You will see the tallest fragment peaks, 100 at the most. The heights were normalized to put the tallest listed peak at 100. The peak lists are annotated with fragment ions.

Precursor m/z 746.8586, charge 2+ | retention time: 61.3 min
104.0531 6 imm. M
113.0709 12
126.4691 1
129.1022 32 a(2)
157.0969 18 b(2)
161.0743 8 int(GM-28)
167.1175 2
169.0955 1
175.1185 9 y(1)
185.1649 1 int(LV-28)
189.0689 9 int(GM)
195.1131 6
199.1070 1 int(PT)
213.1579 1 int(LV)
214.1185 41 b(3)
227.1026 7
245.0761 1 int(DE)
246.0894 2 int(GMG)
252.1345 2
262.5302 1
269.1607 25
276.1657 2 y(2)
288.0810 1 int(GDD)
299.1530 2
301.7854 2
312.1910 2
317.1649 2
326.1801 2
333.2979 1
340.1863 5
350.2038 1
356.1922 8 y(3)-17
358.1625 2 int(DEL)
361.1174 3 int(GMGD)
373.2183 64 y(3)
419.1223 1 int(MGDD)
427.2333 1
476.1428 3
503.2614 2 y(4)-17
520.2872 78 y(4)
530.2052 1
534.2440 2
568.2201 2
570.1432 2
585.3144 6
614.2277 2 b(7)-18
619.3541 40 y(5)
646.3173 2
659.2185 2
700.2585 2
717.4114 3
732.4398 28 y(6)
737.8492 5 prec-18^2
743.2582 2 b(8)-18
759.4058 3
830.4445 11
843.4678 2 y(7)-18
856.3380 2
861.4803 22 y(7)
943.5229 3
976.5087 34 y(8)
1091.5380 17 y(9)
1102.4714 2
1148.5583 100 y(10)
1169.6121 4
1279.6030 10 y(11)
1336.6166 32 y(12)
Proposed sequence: GVGMGDDELVFPTR [99%]
Mods: none
Molecular formula: C64H101N17O22S
Monoisotopic mass: 1491.7028 Da
Mass error: -0.1 ppm
Explained intensity: 82%
Backbone bonds with an ion: 12 of 13
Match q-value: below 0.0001
Source protein: FAD dependent oxidoreductase domain-containing protein (SMACR_02862, A0A8S8ZS38)
Taxon: Sordaria macrospora
Measured neutral mass: 1491.703 Da
Cleavage: one end was not made by the enzyme
Order taken from the database: G1-V2

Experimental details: Sample source (organism): Sordaria macrospora. Recorded for this sample: strain: R19027 (wild type); genotype: wild type; genome: PRJNA391581; material: mycelium; time: 7 days; medium: BMM liquid medium; method: trypsin digestion, pH 8. Enzyme: trypsin.